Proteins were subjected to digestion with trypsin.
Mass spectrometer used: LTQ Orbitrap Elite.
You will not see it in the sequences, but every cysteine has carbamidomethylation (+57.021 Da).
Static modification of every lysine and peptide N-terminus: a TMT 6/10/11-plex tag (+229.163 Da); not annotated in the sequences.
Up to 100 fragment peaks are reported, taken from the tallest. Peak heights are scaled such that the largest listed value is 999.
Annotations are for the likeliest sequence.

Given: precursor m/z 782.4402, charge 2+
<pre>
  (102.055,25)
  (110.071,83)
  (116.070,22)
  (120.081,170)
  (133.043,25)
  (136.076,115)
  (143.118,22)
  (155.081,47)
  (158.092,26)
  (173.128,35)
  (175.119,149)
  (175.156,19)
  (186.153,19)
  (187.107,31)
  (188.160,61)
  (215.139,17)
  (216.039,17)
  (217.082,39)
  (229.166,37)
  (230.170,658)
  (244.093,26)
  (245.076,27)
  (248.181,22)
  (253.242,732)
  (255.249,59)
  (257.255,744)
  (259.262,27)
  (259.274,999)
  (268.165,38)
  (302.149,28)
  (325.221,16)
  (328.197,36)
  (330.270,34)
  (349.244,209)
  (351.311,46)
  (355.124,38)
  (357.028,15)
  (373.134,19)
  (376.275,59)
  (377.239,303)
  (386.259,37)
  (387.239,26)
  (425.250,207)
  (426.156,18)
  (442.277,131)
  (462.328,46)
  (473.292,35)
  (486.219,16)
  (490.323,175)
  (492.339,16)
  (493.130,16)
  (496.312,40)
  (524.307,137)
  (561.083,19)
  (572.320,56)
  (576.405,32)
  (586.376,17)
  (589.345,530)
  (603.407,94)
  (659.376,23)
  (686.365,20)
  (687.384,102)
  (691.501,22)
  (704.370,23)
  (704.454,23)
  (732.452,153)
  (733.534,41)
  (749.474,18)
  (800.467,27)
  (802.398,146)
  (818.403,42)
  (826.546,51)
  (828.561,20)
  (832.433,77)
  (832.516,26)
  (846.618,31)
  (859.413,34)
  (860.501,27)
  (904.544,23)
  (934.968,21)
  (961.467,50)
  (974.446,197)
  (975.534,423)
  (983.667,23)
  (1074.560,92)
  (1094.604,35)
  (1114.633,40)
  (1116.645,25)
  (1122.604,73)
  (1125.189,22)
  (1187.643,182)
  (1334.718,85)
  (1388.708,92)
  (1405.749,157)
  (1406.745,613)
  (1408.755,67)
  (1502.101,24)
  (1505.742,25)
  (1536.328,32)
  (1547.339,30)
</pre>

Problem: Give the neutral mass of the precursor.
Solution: M = (m/z − 1.00728) × 2 = 1562.866 Da.

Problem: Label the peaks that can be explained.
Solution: y1 = 175.119, y4 = 442.277, y5 = 589.345, y6 = 704.370, y7 = 832.433, y8 = 961.467, y9 = 1074.560, y10 = 1187.643, b1 = 377.239, b2 = 490.323, b3 = 603.407, b4 = 732.452, b5 = 860.501, b6 = 975.534, b7 = 1122.604, y1-NH3 = 158.092, y3-NH3 = 328.197, y4-NH3 = 425.250, y5-NH3 = 572.320, y6-H2O = 686.365, a1 = 349.244, a2 = 462.328, a4 = 704.454, a5 = 832.516, a7 = 1094.604, int(PGI) = 268.165, int(FPG) = 302.149, int(EQD-H2O) = 355.124, int(EQD) = 373.134, int(LEQD) = 486.219, immonium E = 102.055, immonium F = 120.081, cleaved tag = 230.170

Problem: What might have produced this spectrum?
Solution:
1. FLLEQDFPGIR, probability 99%

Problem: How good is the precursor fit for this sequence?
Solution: We calculate m/z 782.4403, so the error is -0.1 ppm.